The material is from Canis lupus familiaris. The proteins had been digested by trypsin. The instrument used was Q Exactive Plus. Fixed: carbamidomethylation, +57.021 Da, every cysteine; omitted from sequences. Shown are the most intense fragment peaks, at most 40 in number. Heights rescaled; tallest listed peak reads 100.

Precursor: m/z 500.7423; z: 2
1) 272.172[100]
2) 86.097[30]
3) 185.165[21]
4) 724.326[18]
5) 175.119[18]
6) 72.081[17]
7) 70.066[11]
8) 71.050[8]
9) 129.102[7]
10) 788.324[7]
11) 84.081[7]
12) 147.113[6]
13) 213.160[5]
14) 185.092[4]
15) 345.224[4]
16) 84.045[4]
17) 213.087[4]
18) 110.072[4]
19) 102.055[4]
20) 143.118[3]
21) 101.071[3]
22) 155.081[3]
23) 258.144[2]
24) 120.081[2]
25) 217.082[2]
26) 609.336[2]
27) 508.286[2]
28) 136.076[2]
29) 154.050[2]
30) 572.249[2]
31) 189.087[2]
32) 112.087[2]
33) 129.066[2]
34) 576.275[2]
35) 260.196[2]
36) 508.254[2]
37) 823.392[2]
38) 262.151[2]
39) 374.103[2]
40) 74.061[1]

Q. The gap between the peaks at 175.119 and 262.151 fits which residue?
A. The step is 87.032; serine (S) has residue mass 87.032 and matches it.

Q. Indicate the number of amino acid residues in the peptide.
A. It has 8 residues.

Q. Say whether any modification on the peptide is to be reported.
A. Yes. The peptide carries the following: oxidation on M6.

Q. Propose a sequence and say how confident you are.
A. LVSEYM[Oxidation]SR, probability 98%

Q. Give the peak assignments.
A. Imm-V 72.08; Imm-E-H2O 84.05; Imm-L/I 86.10; Imm-E 102.06; Imm-R-NH3 112.09; Imm-Y 136.08; y1 175.12; a2 185.17; b2 213.16; y2 262.15; y4-CH4SO 508.25; y4 572.25; y6-CH4SO 724.33; y6 788.32; y7-CH4SO 823.39

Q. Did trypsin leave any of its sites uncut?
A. No site was missed.

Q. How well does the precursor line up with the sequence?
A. By calculation the m/z is 500.7420, which means an error of +0.5 ppm.

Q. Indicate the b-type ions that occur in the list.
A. b2.

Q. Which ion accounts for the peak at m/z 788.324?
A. m/z 788.324 is identified as y6, representing the last 6 residues (SEYMSR), charge 1+.